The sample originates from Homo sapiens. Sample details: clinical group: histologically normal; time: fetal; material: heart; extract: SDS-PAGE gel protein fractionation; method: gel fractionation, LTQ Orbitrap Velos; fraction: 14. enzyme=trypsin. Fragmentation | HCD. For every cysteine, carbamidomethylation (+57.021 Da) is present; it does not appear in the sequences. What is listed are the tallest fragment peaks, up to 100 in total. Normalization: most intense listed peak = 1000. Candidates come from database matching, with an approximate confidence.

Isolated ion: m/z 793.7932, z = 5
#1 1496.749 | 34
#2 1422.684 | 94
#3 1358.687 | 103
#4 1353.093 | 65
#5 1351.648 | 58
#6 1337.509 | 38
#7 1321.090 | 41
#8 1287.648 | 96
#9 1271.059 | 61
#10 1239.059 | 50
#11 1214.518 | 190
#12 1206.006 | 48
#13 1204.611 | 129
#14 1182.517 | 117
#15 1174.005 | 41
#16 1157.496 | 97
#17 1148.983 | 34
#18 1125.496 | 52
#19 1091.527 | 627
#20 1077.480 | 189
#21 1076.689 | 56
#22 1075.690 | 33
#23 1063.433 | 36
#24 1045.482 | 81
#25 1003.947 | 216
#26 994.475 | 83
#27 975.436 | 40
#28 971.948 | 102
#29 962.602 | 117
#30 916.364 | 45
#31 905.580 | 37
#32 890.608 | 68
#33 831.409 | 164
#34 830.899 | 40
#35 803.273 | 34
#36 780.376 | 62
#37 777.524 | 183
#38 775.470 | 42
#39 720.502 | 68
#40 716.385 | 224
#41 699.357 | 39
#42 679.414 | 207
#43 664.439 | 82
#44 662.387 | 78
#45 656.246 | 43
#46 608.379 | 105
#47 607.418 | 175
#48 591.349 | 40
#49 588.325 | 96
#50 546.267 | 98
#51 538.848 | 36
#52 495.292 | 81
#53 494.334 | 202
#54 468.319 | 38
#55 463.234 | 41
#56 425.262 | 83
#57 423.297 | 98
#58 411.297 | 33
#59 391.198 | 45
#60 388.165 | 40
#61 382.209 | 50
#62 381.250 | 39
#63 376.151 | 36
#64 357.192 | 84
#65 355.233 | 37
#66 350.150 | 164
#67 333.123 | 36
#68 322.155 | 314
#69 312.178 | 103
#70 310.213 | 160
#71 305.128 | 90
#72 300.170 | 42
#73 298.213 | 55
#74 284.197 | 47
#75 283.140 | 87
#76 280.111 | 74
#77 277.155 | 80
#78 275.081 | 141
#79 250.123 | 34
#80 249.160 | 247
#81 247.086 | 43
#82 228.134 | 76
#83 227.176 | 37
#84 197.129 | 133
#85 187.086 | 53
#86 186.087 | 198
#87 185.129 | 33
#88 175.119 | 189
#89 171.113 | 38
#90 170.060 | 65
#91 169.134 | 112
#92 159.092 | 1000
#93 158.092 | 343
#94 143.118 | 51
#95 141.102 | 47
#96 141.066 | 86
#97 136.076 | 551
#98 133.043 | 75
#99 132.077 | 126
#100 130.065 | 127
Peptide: NAPVLLALLGIWYINCFGCETHAM(+15.99)LPYDQYLHR
Chance of being right: 99%
Modified residues: oxidation on M24; Elemental formula: C182H270N46O48S3; Monoisotopic mass: 3963.9263 Da; Precursor mass error: +0.8 ppm; Organism: Homo sapiens; Order not shown by the fragments: N1-A2, W12-Y13, C19-E20
Fragment matches:
133.043: imm. C(cam)
136.076: imm. Y
143.118: int(LG-CO)
158.092: a2
159.092: imm. W
169.134: int(PV-CO)
171.113: int(LG)
175.119: y1
185.129: int(LA)
186.087: b2
197.129: int(PV)
227.176: int(LL)
228.134: int(IN)
247.086: int(NC-CO)
249.160: int(YI-CO)
275.081: int(NC)
277.155: int(YI)
283.140: b3
284.197: int(LLG)
298.213: int(LLA)
300.170: int(IW)
310.213: int(PVL)
312.178: y2
322.155: int(WY-CO)
350.150: int(WY)
355.233: int(ALLG)
357.192: int(GIW)
376.151: int(PYD)
381.250: int(APVL)
382.209: b4
388.165: int(INC)
391.198: int(YIN)
411.297: int(LLAL)
423.297: int(PVLL)
425.262: y3
463.234: int(IWY)
494.334: int(PVLLA)
495.292: b5
546.267: y8++
588.325: y4
591.349: b6-NH3
607.418: int(PVLLAL)
608.379: b6
662.387: b7-NH3
679.414: b7
699.357: y5-NH3
716.385: y5
775.470: b8-NH3
780.376: y12++
830.899: y13++
831.409: y6
905.580: b9
962.602: b10
971.948: y16-CH4SO++
975.436: y15++
994.475: y7
1003.947: y16++
1045.482: y17-CH4SO++
1075.690: b11
1077.480: y17++
1091.527: y8
1125.496: y18-CH4SO++
1148.983: y18-NH3++
1157.496: y18++
1182.517: y19-CH4SO++
1204.611: y9
1206.006: y19-NH3++
1214.518: y19++
1239.059: y20-CH4SO++
1271.059: y20++
1287.648: y10-CH4SO
1351.648: y10
1358.687: y11-CH4SO
1422.684: y11